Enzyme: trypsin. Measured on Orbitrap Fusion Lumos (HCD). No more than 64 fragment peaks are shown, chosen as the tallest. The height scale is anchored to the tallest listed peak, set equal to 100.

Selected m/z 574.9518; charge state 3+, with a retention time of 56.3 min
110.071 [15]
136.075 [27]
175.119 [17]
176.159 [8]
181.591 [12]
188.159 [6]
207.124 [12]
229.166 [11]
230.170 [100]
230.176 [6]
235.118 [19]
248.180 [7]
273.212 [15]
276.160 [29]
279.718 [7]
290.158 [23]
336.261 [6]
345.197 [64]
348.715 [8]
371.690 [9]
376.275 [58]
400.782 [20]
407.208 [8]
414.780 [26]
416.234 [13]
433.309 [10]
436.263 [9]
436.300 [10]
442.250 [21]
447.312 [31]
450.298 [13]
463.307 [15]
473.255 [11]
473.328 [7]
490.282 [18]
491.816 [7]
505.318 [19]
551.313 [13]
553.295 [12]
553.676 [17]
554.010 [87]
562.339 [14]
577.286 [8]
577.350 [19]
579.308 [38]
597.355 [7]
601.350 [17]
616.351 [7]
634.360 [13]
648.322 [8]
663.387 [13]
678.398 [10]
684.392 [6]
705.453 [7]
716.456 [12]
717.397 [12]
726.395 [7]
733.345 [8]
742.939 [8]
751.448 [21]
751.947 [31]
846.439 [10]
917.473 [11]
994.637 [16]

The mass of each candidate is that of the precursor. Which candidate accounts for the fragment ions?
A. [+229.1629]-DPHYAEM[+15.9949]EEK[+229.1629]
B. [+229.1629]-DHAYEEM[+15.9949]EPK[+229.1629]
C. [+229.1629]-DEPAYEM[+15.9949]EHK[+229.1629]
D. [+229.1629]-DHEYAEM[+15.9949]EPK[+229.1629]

A, which is [+229.1629]-DPHYAEM[+15.9949]EEK[+229.1629]. The matched b and y ions number 9 for A, 4 for B, 2 for C and 3 for D.

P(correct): 0.99
Identified fragments: 376.275: y1+ | 505.318: y2+ | 634.360: y3+ | 345.197: b1+ | 442.250: b2+ | 579.308: b3+ | 290.158: b3++ | 371.690: b4++ | 407.208: b5++ | 616.351: y3-H2O+ | 717.397: y4-CH4SO+ | 846.439: y5-CH4SO+ | 917.473: y6-CH4SO+ | 551.313: a3+ | 110.071: imm H | 136.075: imm Y | 230.170: tag ion